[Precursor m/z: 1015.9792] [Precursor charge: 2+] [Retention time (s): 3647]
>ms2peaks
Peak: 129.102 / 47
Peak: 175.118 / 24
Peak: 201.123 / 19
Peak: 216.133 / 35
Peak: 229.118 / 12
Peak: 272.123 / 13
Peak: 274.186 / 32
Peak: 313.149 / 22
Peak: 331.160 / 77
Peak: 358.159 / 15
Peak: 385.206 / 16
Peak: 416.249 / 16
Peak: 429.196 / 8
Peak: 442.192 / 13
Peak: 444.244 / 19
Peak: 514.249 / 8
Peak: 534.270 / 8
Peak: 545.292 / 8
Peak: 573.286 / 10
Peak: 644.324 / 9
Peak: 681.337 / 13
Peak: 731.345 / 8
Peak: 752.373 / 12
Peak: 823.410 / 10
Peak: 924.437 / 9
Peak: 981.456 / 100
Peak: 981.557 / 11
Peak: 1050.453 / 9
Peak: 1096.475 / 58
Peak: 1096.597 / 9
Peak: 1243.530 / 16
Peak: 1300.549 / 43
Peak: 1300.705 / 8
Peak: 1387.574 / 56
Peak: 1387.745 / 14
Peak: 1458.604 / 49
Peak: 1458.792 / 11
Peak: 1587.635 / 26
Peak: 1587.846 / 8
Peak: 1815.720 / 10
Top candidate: SKDIEASGFN[+0.9840]GTAAFMEVR (confidence 0.98)
Mods: deamidation on N10
Chemical formula: C87H135N23O31S
Calculated mass: 2029.9415 Da
Backbone bonds with an ion: 11 of 18
From protein: Rho GTPase-activating protein 30 (ARHGAP30, Q7Z6I6)
Protein positions: 180-198
Species: Homo sapiens
Measured neutral mass: 2029.944 Da
Stretches of unproven order: S1-K2, S7-T12, M16-E17
Ion assignments: 331.160 [b(3)] | 216.133 [b(2)] | 274.186 [y(2)] | 175.118 [y(1)] | 313.149 [b(3)-18] | 444.244 [b(4)] | 416.249 [a(4)] | 358.159 [DIE internal] | 681.337 [y(5)] | 752.373 [y(6)] | 823.410 [y(7)] | 573.286 [b(5)] | 644.324 [b(6)] | 534.270 [y(4)] | 429.196 [DIEA internal] | 545.292 [a(5)]

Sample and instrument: The sample was taken from Homo sapiens. Recorded for this sample: clinical group: histologically normal; time: adult; material: CD8+ T cells; extract: basic reversed-phase peptide fractionation; method: basic reversed-phase fractionation, LTQ Orbitrap Elite; fraction: 08. The proteins had been digested by trypsin. Fragmentation | HCD.